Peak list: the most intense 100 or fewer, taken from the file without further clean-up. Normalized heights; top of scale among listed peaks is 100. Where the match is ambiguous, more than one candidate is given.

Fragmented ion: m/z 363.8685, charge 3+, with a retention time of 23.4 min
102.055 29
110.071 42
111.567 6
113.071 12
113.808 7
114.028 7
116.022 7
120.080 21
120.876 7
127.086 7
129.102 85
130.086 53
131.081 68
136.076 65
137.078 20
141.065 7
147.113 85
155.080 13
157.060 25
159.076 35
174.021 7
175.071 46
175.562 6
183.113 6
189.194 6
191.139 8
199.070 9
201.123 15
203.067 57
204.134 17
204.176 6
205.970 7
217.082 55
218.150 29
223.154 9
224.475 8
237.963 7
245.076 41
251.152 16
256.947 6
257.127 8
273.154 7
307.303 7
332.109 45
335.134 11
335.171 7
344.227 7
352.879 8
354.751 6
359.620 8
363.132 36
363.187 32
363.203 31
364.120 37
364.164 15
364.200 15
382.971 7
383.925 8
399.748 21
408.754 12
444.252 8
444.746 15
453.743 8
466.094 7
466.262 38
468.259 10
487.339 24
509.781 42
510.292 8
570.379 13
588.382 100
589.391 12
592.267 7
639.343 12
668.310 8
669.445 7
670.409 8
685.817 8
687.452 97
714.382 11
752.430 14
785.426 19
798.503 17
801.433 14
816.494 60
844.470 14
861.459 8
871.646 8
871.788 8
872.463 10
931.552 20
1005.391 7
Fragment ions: 147.113 = y1 +K; 218.150 = y2 +A; 487.339 = y4 +RL; 588.382 = y5 +T; 687.452 = y6 +V; 344.227 = y6^2; 816.494 = y7 +E; 408.754 = y7^2; 466.262 = y8^2 +D; 509.781 = y9^2 +S; 159.076 = b2 +AS; 129.102 = y1-18; 130.086 = y1-17; 201.123 = y2-17; 570.379 = y5-18; 669.445 = y6-18; 399.748 = y7-18^2; 141.065 = b2-18; 131.081 = a2; 175.071 = int(SD-28); 203.067 = int(SD); 217.082 = int(DE-28); 245.076 = int(DE); 332.109 = int(SDE); 102.055 = imm E; 589.391 = y5 iso1
Best hit: ASDEVTRLAK (prob. 99%)
PTMs: none; Molecular formula: C45H80N14O17; Calculated monoisotopic mass: 1088.5826 Da; Mass error: +1.0 ppm; Source protein: Vinculin (VCL, P18206); Protein positions: 1025-1034; Species: Homo sapiens

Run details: The sample was obtained from Homo sapiens. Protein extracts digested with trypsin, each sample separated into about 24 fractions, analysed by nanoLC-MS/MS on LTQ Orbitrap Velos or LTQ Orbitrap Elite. For digestion, trypsin was used. The spectra were recorded with HCD fragmentation.